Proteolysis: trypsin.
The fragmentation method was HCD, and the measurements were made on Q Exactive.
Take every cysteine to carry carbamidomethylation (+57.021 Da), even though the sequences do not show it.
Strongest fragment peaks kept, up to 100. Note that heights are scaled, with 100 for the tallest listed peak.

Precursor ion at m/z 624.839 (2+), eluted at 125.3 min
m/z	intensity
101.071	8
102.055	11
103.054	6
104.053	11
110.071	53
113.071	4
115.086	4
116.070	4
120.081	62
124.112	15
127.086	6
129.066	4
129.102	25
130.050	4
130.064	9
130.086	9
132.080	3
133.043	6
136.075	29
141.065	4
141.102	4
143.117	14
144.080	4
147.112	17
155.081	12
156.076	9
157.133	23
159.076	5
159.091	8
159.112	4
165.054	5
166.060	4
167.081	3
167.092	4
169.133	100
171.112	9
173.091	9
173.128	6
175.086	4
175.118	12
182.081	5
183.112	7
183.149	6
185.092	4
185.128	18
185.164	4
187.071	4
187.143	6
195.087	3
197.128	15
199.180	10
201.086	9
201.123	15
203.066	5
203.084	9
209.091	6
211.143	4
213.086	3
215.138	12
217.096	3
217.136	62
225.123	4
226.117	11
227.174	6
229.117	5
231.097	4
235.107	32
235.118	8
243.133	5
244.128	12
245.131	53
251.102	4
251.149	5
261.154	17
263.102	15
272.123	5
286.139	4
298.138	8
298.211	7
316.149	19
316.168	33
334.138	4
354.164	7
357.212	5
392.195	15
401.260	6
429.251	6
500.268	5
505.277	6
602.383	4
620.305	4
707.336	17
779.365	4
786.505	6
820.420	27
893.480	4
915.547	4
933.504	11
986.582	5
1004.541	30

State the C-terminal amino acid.
The residue is lysine (K).

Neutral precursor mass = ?
Taking the proton mass 1.00728 off the m/z and then multiplying by 2 gives 1247.663 Da.

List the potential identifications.
LMAILSDIMNK - very high

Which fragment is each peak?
{"immonium M": 104.053, "y_1-H2O": 129.102, "y_1-NH3": 130.086, "y_1": 147.112, "a_2": 217.136, "y_2-NH3": 244.128, "b_2": 245.131, "y_2": 261.154, "int. LSD-H2O": 298.138, "int. AIL": 298.211, "int. LSD": 316.149, "b_3": 316.168, "y_3": 392.195, "a_4": 401.260, "b_4": 429.251, "y_4": 505.277, "y_5": 620.305, "y_6": 707.336, "y_7": 820.420, "y_8": 933.504, "y_9": 1004.541}
Apparently also in the isolation window: DFAEALTAALVK (2+), giving b_2 263.102, b_3 334.138, y_6 602.383, y_8 786.505, y_9 915.547, y_10 986.582